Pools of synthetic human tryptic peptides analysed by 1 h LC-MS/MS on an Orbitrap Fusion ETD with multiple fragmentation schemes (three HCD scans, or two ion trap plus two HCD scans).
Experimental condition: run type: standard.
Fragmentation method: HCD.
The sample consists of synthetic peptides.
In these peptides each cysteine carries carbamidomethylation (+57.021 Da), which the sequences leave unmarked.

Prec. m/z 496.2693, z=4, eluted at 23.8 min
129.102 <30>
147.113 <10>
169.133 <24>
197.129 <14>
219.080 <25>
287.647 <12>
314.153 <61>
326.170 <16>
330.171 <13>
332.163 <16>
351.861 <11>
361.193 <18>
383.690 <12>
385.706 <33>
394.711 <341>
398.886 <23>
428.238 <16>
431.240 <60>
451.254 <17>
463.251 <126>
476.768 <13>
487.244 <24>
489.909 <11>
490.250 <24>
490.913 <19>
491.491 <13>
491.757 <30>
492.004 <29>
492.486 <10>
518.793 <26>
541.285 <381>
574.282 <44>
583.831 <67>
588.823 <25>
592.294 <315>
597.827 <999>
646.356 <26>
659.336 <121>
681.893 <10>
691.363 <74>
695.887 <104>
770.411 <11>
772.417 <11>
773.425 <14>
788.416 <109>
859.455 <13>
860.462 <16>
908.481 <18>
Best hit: SAKPVRSEPELPVEGTSAK - very likely, 90%
Modifications: none | Explained intensity: 83% | Cleavages seen: 8 of 18
Fragment assignments:
y(1): 147.113
y(5): 463.251
y(6): 592.294
y(7): 691.363
y(8): 788.416
y(8)++: 394.711
y(9)++: 451.254
b(8)++: 428.238
b(9)++: 476.768
b(10)++: 541.285
b(10)+++: 361.193
b(11)++: 597.827
b(11)+++: 398.886
b(12)++: 646.356
b(12)+++: 431.240
b(13)++: 695.887
y(1)-H2O: 129.102
y(6)-H2O: 574.282
y(6)-H2O++: 287.647
y(8)-H2O: 770.411
y(8)-H2O++: 385.706
b(11)-H2O++: 588.823
int(PV-CO): 169.133
int(PV): 197.129
int(PVE): 326.170